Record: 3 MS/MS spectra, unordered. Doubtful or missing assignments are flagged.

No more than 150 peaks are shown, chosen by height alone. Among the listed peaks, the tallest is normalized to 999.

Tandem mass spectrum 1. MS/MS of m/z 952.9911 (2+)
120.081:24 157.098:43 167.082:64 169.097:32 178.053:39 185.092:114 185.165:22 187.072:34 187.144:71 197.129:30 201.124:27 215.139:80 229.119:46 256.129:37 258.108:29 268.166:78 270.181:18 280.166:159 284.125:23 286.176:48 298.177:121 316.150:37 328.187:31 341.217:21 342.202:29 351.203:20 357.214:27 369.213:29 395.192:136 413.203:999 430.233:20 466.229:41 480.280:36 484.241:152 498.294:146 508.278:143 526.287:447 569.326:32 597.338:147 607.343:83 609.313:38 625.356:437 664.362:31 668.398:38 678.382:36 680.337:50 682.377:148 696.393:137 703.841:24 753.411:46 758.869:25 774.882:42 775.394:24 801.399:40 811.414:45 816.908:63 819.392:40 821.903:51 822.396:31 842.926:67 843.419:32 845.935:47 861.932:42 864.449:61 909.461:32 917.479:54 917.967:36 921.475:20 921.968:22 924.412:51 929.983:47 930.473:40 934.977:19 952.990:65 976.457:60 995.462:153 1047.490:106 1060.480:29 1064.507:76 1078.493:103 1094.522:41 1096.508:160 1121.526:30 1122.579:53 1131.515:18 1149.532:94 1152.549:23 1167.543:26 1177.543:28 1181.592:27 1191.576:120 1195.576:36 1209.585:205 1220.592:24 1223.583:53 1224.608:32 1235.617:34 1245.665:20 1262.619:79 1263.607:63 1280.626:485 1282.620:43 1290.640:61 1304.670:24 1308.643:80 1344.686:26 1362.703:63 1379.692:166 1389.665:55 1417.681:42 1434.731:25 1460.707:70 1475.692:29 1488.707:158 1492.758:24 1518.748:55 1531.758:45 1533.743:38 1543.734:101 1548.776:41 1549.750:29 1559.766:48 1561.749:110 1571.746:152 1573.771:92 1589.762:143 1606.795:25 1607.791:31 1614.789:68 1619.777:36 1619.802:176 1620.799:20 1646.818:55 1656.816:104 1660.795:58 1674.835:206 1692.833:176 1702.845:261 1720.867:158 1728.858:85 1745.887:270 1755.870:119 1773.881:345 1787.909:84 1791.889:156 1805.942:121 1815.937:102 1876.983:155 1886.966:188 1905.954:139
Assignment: not identified

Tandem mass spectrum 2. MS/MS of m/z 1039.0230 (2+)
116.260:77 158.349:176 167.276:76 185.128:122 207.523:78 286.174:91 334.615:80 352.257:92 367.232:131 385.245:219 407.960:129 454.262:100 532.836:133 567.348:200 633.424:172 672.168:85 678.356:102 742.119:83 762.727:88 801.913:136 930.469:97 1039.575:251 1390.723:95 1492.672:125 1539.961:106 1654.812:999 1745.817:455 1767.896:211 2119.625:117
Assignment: none found

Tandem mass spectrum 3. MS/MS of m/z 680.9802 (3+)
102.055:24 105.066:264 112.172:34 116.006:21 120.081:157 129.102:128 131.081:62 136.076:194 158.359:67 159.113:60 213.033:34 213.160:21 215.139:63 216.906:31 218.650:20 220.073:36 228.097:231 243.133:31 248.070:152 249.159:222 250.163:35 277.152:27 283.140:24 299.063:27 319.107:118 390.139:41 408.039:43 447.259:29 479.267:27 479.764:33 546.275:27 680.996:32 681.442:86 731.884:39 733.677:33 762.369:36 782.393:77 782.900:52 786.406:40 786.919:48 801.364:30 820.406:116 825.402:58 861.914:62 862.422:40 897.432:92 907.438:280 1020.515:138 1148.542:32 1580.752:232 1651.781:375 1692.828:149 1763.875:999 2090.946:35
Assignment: unknown

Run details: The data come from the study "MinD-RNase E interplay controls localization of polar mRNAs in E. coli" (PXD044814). Sample from Escherichia coli. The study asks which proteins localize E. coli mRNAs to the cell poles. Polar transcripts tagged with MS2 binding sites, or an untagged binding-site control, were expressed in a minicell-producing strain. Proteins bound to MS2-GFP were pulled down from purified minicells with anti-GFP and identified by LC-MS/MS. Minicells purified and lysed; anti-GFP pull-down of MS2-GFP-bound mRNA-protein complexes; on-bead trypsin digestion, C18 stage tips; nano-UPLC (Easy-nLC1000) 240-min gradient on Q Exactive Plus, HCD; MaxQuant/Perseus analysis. The proteins underwent trypsin digestion. Instrument used: Q Exactive Plus. Charge deconvolution was applied to those fragments whose charge was readable.